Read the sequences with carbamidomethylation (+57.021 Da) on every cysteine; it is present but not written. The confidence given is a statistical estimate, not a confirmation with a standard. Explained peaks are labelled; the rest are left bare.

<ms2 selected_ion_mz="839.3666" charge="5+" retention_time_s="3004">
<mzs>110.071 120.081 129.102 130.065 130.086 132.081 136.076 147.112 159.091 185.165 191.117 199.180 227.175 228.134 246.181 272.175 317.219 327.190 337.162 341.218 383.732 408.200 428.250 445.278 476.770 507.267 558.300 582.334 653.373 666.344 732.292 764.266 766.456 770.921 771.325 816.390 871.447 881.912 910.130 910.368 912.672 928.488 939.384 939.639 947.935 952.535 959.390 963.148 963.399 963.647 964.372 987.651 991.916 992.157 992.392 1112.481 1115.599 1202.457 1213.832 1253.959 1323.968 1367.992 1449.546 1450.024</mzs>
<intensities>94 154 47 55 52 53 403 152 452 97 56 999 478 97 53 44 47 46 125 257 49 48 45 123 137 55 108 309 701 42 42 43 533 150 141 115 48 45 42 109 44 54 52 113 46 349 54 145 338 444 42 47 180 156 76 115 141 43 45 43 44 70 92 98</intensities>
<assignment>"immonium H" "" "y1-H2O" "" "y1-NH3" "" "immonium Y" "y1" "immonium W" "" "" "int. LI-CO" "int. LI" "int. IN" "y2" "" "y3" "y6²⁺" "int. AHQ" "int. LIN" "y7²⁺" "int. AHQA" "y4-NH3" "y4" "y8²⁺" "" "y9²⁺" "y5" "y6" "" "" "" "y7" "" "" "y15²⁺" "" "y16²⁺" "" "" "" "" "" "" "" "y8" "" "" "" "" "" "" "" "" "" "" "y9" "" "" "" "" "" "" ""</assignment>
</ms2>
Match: TGSNCRLINPDGSESGCGGWGHMMGDEGSAYWIAHQAVK
Reliability: 0.90
PTMs: only the fixed ones
Elemental formula: C175H262N54O59S4
Bonds covered: 11 of 38
Protein's organism: Homo sapiens
Precursor neutral mass: 4191.797 Da

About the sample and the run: The origin of the sample is Homo sapiens. MS2 fragmentation method: HCD.